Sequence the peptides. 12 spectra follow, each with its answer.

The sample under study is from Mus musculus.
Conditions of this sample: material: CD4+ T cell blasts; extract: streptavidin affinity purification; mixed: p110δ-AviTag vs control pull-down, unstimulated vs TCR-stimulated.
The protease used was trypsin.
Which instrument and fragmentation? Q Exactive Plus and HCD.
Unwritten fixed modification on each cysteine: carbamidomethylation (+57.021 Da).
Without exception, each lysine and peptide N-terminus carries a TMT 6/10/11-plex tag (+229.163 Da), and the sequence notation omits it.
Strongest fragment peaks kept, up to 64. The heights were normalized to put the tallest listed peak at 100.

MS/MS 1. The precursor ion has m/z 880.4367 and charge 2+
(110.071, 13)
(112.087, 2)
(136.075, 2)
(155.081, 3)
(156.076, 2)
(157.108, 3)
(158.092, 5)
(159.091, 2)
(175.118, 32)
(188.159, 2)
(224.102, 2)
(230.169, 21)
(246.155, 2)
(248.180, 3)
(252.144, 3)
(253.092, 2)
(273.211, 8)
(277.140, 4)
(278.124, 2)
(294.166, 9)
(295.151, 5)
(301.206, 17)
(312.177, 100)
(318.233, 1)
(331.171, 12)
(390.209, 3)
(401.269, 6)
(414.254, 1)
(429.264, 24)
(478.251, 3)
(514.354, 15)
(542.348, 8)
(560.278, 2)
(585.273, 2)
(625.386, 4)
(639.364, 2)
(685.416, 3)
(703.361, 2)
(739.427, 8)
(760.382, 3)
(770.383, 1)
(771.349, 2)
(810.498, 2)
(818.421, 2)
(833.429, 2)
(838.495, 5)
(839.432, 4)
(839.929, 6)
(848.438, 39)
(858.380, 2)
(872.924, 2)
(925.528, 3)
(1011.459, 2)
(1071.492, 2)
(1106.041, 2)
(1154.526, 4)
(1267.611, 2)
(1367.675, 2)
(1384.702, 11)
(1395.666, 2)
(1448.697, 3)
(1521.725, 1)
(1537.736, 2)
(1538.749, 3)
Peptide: AQIM[Oxidation]NVSWSADHR
Estimated probability: 0.99
Modifications: oxidation on M4; Molecular formula: C72[13C]4H119N22[15N]O23S; Error: -4.9 ppm; Share of listed intensity explained: 80%; Organism: Mus musculus; Residues the ladder does not order: N5-V6, S9-D11
Fragment matches:
imm. H: 110.07
imm. R-NH3: 112.09
y1-H2O: 157.11
y1-NH3: 158.09
imm. W: 159.09
y1: 175.12
whole tag: 230.17
internal DH: 253.09
a1: 273.21
y2-H2O: 294.17
y2-NH3: 295.15
b1: 301.21
y2: 312.18
a2: 401.27
b2: 429.26
a3: 514.35
b3: 542.35
y5: 585.27
b4-CH4SO: 625.39
b5-CH4SO: 739.43
y6: 771.35
b6-CH4SO: 838.50
parent-CH4SO++: 848.44
y7: 858.38
b7-CH4SO: 925.53
y9: 1071.49
y10-CH4SO: 1154.53
y11-CH4SO: 1267.61
b11-CH4SO: 1384.70
y12-CH4SO: 1395.67
b11: 1448.70

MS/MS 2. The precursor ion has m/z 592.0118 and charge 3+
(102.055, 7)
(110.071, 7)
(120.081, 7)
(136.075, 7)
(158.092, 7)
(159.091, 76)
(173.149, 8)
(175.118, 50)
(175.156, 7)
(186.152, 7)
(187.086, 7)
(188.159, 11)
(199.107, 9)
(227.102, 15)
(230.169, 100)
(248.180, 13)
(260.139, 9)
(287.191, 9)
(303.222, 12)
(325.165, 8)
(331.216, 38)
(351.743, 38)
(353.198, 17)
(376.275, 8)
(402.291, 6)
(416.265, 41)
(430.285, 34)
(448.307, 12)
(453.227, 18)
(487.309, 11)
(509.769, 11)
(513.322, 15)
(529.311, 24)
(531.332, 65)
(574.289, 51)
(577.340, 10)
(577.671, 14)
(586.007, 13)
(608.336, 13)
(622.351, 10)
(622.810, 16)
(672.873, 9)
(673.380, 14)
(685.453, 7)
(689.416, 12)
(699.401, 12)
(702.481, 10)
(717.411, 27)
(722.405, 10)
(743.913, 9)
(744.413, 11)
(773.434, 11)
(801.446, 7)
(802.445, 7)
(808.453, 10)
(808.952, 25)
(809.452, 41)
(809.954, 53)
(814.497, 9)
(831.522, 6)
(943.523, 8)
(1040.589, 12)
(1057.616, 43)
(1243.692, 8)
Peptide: TVTWPEEGKLR
Estimated probability: 0.99
Modifications: only the fixed ones; Molecular formula: C75[13C]8H134N18[15N]2O22; Error: -3.1 ppm; Share of listed intensity explained: 63%; Organism: Mus musculus; Residues the ladder does not order: P5-E6, G8-K9
Fragment matches:
imm. E: 102.06
y1-NH3: 158.09
imm. W: 159.09
y1: 175.12
internal PE-CO: 199.11
internal PE: 227.10
whole tag: 230.17
a1: 303.22
b1: 331.22
y4++: 351.74
a2: 402.29
y5++: 416.27
b2: 430.29
b3-H2O: 513.32
y7++: 529.31
b3: 531.33
parent-H2O+++: 586.01
y8++: 622.35
y9++: 672.87
y9++ M+1: 673.38
y4-NH3: 685.45
a4: 689.42
b4-H2O: 699.40
y4: 702.48
b4: 717.41
y10++: 722.41
b9++: 743.91
b9++ M+1: 744.41
y5-NH3: 814.50
y5: 831.52
y7-NH3: 1040.59
y7: 1057.62
y8: 1243.69

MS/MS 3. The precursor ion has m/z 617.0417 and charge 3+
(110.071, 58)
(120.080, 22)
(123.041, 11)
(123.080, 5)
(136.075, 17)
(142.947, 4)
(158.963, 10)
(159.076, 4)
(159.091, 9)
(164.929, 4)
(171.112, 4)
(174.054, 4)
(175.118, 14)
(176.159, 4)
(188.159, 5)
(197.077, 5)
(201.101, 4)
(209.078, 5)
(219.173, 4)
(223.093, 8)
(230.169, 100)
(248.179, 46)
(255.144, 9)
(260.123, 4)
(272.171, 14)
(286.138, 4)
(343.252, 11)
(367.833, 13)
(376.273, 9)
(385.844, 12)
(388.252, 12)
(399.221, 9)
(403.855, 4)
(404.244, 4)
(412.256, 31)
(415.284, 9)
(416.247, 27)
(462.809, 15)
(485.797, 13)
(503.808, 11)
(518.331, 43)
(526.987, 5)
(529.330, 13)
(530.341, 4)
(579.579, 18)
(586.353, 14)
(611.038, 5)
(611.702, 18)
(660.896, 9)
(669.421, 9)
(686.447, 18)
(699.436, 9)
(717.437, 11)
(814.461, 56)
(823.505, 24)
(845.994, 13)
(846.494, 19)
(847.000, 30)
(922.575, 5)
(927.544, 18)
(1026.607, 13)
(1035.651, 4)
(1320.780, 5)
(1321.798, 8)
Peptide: WIGLDLVHGKPR
Estimated probability: 0.99
Modifications: only the fixed ones; Molecular formula: C81[13C]8H143N21[15N]2O19; Error: -5.8 ppm; Share of listed intensity explained: 60%; Organism: Mus musculus; Residues the ladder does not order: G9-K10
Fragment matches:
imm. H: 110.07
imm. W: 159.09
internal IG: 171.11
y1: 175.12
whole tag: 230.17
y2-NH3: 255.14
y2: 272.17
internal GLD: 286.14
a1: 388.25
internal IGLD: 399.22
y5++: 412.26
internal GK: 415.28
b1: 416.25
y7++: 518.33
b2: 529.33
b3: 586.35
parent-H2O+++: 611.04
y10++: 660.90
y4-NH3: 669.42
y4: 686.45
b4: 699.44
y11++: 717.44
b5: 814.46
y5: 823.51
y6: 922.58
b6: 927.54
b7: 1026.61
y7: 1035.65
y10: 1320.78

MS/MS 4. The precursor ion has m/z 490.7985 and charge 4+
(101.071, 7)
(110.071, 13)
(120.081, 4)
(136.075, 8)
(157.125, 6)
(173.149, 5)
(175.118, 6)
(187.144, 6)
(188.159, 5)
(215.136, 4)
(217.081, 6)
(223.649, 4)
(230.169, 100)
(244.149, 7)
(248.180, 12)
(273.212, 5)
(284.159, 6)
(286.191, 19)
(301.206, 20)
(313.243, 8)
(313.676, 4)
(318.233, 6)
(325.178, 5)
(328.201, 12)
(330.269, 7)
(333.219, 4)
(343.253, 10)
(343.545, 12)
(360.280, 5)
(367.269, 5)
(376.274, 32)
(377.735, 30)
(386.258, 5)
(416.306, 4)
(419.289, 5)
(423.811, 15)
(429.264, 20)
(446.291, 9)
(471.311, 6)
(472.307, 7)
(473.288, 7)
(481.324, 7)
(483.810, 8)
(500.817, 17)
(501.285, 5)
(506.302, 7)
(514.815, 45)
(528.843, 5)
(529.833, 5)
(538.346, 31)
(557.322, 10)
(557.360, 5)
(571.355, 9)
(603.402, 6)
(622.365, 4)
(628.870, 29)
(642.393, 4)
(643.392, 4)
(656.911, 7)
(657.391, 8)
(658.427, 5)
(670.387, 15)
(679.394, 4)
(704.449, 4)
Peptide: AQQNKLDTINK
Estimated probability: 0.99
Modifications: only the fixed ones; Molecular formula: C77[13C]12H153N20[15N]3O25; Error: -3.7 ppm; Share of listed intensity explained: 46%; Organism: Mus musculus; Residues the ladder does not order: N4-K5, I9-N10
Fragment matches:
imm. Q: 101.07
whole tag: 230.17
a1: 273.21
b1: 301.21
y1: 376.27
b2: 429.26
y2-H2O: 472.31
y2-NH3: 473.29
b5-NH3++: 506.30
b5++: 514.82
b3: 557.32
b6++: 571.36
y3: 603.40
b7++: 628.87
b8-H2O++: 670.39
b8++: 679.39
y4: 704.45

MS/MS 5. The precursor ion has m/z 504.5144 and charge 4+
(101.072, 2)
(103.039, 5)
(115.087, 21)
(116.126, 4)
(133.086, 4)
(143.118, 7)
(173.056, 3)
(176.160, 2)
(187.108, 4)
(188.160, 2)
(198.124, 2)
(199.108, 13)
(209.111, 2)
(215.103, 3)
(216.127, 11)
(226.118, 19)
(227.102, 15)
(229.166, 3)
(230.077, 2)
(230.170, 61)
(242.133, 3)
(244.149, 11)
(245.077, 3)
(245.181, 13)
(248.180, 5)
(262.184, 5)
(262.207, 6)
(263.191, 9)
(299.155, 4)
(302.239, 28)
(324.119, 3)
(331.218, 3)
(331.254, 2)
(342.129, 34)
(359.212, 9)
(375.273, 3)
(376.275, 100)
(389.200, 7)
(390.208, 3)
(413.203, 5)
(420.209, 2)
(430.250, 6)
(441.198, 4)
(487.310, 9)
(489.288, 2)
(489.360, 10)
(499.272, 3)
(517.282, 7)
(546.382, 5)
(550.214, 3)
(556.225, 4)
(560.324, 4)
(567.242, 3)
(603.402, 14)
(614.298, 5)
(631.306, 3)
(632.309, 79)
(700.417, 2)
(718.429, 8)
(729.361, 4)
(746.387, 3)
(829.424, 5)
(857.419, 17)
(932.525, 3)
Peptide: EASDPQPEDVDGGLK
Estimated probability: 0.99
Modifications: only the fixed ones; Molecular formula: C80[13C]8H141N19[15N]2O32; Error: +1.2 ppm; Share of listed intensity explained: 73%; Organism: Mus musculus; Residues the ladder does not order: P7-E8, D9-V10
Fragment matches:
imm. Q: 101.07
internal DG: 173.06
internal DV-CO: 187.11
internal PQ-CO: 198.12
internal PE-CO: 199.11
internal DV: 215.10
internal PQ: 226.12
internal PE: 227.10
internal DGG: 230.08
whole tag: 230.17
internal ED: 245.08
y2++: 245.18
internal PED-H2O: 324.12
a1: 331.22
internal PED: 342.13
b1: 359.21
y1: 376.28
b2: 430.25
internal PEDV: 441.20
a3: 489.29
y2: 489.36
b3-H2O: 499.27
b3: 517.28
y3: 546.38
internal PEDVD: 556.23
internal PQPED: 567.24
y4: 603.40
b4-H2O: 614.30
b4: 632.31
y5-H2O: 700.42
y5: 718.43
b5: 729.36
a6: 829.42
b6: 857.42
y7: 932.53

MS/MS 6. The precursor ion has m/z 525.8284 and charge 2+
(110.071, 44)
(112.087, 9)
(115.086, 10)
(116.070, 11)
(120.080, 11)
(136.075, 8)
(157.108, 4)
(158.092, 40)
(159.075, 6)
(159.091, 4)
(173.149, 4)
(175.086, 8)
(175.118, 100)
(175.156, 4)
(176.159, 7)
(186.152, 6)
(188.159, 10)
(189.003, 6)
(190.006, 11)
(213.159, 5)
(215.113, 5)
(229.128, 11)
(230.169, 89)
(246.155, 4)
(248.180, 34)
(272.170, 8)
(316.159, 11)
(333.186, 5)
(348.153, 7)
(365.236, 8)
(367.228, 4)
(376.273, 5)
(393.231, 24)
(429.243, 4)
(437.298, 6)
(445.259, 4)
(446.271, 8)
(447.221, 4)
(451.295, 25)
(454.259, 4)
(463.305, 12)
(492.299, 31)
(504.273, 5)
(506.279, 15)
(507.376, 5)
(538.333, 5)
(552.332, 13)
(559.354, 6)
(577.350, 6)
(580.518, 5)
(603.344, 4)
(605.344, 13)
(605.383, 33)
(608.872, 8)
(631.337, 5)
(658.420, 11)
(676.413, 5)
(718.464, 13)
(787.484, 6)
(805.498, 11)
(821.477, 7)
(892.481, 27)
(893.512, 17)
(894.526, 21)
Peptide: YVLLSAR
Estimated probability: 0.99
Modifications: only the fixed ones; Molecular formula: C46[13C]4H84N11[15N]O12; Error: -1.3 ppm; Share of listed intensity explained: 51%; Residues the ladder does not order: none
Fragment matches:
imm. R-NH3: 112.09
imm. Y: 136.08
y1-H2O: 157.11
y1-NH3: 158.09
y1: 175.12
y2-NH3: 229.13
whole tag: 230.17
y2: 246.16
y3-NH3: 316.16
y3: 333.19
a1: 365.24
b1: 393.23
y4-NH3: 429.24
y4: 446.27
b2: 492.30
y5: 559.35
b3: 605.38
y6: 658.42
b4: 718.46
b5-H2O: 787.48
b5: 805.50

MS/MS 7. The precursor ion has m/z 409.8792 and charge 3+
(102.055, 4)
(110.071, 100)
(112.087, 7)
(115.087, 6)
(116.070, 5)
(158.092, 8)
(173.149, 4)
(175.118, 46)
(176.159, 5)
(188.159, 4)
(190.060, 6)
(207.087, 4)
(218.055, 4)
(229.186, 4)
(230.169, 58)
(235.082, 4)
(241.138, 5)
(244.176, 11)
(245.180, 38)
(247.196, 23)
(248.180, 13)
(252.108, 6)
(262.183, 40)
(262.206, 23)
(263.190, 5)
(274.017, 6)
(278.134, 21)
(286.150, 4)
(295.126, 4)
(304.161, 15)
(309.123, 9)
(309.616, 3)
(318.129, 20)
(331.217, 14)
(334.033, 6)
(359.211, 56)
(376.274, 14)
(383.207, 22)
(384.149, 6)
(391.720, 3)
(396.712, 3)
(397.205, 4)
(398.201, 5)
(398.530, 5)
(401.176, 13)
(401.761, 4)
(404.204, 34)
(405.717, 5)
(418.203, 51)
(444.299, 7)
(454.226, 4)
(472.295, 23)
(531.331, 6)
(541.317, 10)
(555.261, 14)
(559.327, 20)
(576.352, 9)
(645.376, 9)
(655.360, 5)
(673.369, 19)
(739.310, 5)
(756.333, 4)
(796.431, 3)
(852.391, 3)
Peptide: ELSNHNER
Estimated probability: 0.99
Modifications: only the fixed ones; Molecular formula: C47[13C]4H83N16[15N]O18; Error: -4.0 ppm; Share of listed intensity explained: 64%; Residues the ladder does not order: none
Fragment matches:
imm. E: 102.06
imm. H: 110.07
imm. R-NH3: 112.09
y1-NH3: 158.09
y1: 175.12
whole tag: 230.17
internal NH: 252.11
y4++: 278.13
y2-H2O: 286.15
y2: 304.16
a1: 331.22
b1: 359.21
b5-H2O++: 396.71
b5-NH3++: 397.21
y3-NH3: 401.18
parent-NH3+++: 404.20
b5++: 405.72
y3: 418.20
a2: 444.30
b6-NH3++: 454.23
b2: 472.30
a3: 531.33
b3-H2O: 541.32
y4: 555.26
b3: 559.33
a4: 645.38
b4-H2O: 655.36
b4: 673.37
y6-NH3: 739.31
y6: 756.33
y7-NH3: 852.39

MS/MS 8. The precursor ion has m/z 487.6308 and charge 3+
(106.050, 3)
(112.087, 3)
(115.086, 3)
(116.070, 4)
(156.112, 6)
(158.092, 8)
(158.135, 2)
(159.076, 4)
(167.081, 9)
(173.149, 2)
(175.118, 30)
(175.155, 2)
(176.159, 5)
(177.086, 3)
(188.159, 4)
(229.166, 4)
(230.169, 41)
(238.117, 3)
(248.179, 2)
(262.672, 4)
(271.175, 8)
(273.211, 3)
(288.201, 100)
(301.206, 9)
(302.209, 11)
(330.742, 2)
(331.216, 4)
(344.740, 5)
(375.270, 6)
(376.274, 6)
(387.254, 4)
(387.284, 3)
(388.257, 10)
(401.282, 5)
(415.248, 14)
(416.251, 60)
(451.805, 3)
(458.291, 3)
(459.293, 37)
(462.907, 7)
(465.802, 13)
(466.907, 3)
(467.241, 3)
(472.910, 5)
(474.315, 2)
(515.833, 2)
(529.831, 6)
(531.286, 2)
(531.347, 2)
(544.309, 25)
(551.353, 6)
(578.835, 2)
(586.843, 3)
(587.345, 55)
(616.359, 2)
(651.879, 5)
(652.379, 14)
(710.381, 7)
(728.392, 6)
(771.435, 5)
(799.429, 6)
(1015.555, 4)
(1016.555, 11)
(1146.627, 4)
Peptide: TKLEQDLR
Estimated probability: 0.99
Modifications: only the fixed ones; Molecular formula: C58[13C]8H115N15[15N]2O19; Error: -4.0 ppm; Share of listed intensity explained: 44%; Organism: Mus musculus; Residues the ladder does not order: none
Fragment matches:
imm. R-NH3: 112.09
y1-NH3: 158.09
y1: 175.12
whole tag: 230.17
y2-NH3: 271.18
y2: 288.20
b1: 331.22
b2++: 344.74
b3++: 401.28
b4++: 465.80
b5++: 529.83
y4: 531.29
b6-NH3++: 578.84
b6++: 587.35

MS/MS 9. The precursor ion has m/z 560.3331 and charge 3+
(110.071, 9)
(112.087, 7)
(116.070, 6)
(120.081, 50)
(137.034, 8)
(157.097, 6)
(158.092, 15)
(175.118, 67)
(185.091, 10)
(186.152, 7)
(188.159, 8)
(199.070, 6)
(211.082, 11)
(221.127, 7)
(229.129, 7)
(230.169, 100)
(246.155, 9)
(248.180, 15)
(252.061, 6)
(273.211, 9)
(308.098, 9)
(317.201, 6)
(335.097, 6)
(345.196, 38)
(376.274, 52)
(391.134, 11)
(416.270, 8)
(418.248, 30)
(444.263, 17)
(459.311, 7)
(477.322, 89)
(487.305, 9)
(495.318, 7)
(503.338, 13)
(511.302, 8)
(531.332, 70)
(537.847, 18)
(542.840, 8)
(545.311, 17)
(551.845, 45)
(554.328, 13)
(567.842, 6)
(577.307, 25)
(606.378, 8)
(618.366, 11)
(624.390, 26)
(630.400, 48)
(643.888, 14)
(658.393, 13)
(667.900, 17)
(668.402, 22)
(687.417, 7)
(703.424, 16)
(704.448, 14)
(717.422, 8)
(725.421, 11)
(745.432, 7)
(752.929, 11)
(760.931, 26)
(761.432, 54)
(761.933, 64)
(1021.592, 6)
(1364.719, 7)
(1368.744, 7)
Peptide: DVTLSKPSFAR
Estimated probability: 0.99
Modifications: only the fixed ones; Molecular formula: C70[13C]8H129N17[15N]2O21; Error: -2.7 ppm; Share of listed intensity explained: 47%; Organism: Mus musculus; Residues the ladder does not order: P7-S8
Fragment matches:
imm. R-NH3: 112.09
imm. F: 120.08
y1-NH3: 158.09
y1: 175.12
y2-NH3: 229.13
whole tag: 230.17
y2: 246.16
a1: 317.20
b1: 345.20
a2: 416.27
b2: 444.26
y7++: 511.30
b6-H2O++: 542.84
b3: 545.31
b6++: 551.85
parent-H2O+++: 554.33
y8++: 567.84
y5: 577.31
y9++: 618.37
a4: 630.40
b8++: 643.89
b4: 658.39
y10++: 667.90
y10++ M+1: 668.40
b9++: 717.42
b5: 745.43
y7: 1021.59

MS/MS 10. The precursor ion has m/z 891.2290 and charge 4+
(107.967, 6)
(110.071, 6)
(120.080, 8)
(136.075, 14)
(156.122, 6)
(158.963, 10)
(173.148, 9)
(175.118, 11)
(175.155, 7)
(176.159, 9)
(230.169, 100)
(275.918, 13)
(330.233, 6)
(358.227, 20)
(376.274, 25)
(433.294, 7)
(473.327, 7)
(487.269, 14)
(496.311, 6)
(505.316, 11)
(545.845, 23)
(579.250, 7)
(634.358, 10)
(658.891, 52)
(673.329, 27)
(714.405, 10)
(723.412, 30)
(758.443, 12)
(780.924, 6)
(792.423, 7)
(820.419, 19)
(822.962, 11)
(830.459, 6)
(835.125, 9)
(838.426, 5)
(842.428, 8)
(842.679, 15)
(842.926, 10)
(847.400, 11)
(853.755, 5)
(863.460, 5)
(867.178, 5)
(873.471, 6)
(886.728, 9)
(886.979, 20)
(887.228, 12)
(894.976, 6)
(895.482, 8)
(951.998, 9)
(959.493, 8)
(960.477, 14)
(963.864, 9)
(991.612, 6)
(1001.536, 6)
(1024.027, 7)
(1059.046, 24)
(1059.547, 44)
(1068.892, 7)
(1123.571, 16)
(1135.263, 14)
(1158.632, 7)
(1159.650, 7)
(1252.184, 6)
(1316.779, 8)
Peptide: QEADSSLVVKEEEVDEPEVKEEK
Estimated probability: 0.99
Modifications: only the fixed ones; Molecular formula: C143[13C]16H261N31[15N]4O55; Error: -7.1 ppm; Share of listed intensity explained: 72%; Organism: Mus musculus; Residues the ladder does not order: A3-D4, V9-K10, P17-E18
Fragment matches:
whole tag: 230.17
a1: 330.23
b1: 358.23
y1: 376.27
b2: 487.27
y4++: 496.31
y2: 505.32
y5++: 545.85
y3: 634.36
y7++: 658.89
b4: 673.33
y8-H2O++: 714.41
y8++: 723.41
b10++: 758.44
y9++: 780.92
b11++: 822.96
y10++: 830.46
y15+++: 835.13
b6: 847.40
parent-H2O++++: 886.73
parent-NH3++++: 886.98
parent-NH3++++ M+1: 887.23
y11++: 894.98
y11++ M+1: 895.48
b13++: 952.00
y12++: 959.49
b7: 960.48
y19+++: 963.86
y4: 991.61
b14++: 1001.54
y13++: 1024.03
b15++: 1059.05
b8: 1059.55
y22+++: 1068.89
b16++: 1123.57
y15++: 1252.18
y7: 1316.78

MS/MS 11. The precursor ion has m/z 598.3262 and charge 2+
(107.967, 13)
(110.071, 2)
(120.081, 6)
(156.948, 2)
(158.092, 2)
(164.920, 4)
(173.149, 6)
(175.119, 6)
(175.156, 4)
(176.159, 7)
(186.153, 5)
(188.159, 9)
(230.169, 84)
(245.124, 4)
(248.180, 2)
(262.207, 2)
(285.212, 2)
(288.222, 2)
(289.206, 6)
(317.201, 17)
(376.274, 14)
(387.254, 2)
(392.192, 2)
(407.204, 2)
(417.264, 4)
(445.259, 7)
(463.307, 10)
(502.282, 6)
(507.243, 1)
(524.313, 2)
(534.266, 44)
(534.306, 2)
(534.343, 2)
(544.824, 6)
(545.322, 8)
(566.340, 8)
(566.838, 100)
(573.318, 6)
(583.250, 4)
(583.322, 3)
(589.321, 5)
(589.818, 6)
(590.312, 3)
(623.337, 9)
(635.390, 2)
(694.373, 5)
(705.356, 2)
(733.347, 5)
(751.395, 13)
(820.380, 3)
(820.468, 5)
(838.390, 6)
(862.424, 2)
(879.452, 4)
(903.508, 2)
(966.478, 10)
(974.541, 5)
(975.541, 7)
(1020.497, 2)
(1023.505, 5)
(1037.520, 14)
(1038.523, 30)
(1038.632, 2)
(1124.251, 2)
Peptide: SQGACSK
Estimated probability: 0.99
Modifications: only the fixed ones; Molecular formula: C43[13C]8H88N12[15N]2O16S; Error: -4.5 ppm; Share of listed intensity explained: 38%; Organism: Mus musculus; Residues the ladder does not order: none
Fragment matches:
whole tag: 230.17
a1: 289.21
b1: 317.20
y1: 376.27
a2: 417.26
b2: 445.26
y2: 463.31
b3: 502.28
a4: 545.32
b4: 573.32
parent-H2O++: 589.32
parent-NH3++: 589.82
y3: 623.34
y4: 694.37
a5: 705.36
b5: 733.35
y5: 751.40
b6: 820.38
y6-NH3: 862.42
y6: 879.45

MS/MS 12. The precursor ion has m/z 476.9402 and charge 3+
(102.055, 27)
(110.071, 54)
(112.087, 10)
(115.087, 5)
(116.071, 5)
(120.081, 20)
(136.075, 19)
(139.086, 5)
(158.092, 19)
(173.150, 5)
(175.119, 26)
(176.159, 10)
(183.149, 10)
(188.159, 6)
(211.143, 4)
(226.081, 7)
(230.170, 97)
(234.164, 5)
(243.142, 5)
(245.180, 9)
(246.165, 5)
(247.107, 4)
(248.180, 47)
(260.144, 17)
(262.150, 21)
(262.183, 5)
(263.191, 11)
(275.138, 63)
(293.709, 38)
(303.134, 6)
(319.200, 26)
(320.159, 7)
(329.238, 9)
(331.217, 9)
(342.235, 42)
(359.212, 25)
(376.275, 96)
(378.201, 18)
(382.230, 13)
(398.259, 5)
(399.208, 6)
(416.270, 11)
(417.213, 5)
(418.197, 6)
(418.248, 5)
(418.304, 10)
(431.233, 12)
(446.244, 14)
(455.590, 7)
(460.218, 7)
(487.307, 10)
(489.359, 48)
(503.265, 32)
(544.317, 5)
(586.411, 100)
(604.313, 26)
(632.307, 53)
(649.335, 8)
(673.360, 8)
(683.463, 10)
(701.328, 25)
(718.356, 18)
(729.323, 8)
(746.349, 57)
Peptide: ESGENPPLK
Estimated probability: 0.99
Modifications: only the fixed ones; Molecular formula: C57[13C]8H107N13[15N]2O20; Error: -2.7 ppm; Share of listed intensity explained: 56%; Organism: Mus musculus; Residues the ladder does not order: none
Fragment matches:
imm. E: 102.06
internal PL-CO: 183.15
internal PL: 211.14
whole tag: 230.17
y2++: 245.18
y3++: 293.71
a1: 331.22
y4++: 342.24
b1: 359.21
y1: 376.28
a2: 418.25
b2: 446.24
y2: 489.36
b3: 503.27
y3: 586.41
a4: 604.31
b4: 632.31
y4: 683.46
a5: 718.36
b5-NH3: 729.32
b5: 746.35